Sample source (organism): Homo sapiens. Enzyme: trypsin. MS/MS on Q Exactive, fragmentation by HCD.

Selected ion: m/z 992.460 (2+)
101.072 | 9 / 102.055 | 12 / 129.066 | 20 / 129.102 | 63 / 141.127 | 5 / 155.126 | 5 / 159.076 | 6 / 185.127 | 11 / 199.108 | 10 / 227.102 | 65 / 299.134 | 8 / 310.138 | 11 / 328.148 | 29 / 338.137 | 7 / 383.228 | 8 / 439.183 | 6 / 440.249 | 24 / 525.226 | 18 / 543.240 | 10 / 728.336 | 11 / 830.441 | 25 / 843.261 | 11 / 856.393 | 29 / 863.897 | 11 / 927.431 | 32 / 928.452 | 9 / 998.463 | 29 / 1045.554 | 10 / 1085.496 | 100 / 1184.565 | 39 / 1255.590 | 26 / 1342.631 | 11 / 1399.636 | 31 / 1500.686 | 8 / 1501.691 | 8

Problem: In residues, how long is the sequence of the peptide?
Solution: Number of residues: 20.

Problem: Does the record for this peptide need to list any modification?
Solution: Reportable modification: yes; carbamidomethylation on C15 and a heavy SILAC label on R20.

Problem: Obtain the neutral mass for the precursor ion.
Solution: The value is 1982.905 Da, the product of (m/z − 1.00728) and 2.

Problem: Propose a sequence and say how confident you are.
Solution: GAEPETGSAVSAAQC[Carbamidomethyl]QGPTR[Label:13C(6)15N(4)]
Match confidence: near certain, 99%

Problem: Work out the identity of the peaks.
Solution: 185.127 -> y1, 383.228 -> y3, 440.249 -> y4, 728.336 -> y6, 856.393 -> y7, 927.431 -> y8, 998.463 -> y9, 1085.496 -> y10, 1184.565 -> y11, 1255.590 -> y12, 1342.631 -> y13, 1399.636 -> y14, 1500.686 -> y15, 863.897 -> y17²⁺, 129.066 -> b2, 101.072 -> a2, 159.076 -> internal-TG, 199.108 -> internal-PT, 227.102 -> internal-EP, 310.138 -> internal-PET-H2O, 328.148 -> internal-PET, 543.240 -> internal-PETGSA, 102.055 -> Imm-E, 1501.691 -> y15 13C

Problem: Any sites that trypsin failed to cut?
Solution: Count: 0.

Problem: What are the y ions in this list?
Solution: y1, y3, y4, y6, y7, y8, y9, y10, y11, y12, y13, y14, y15 and y17.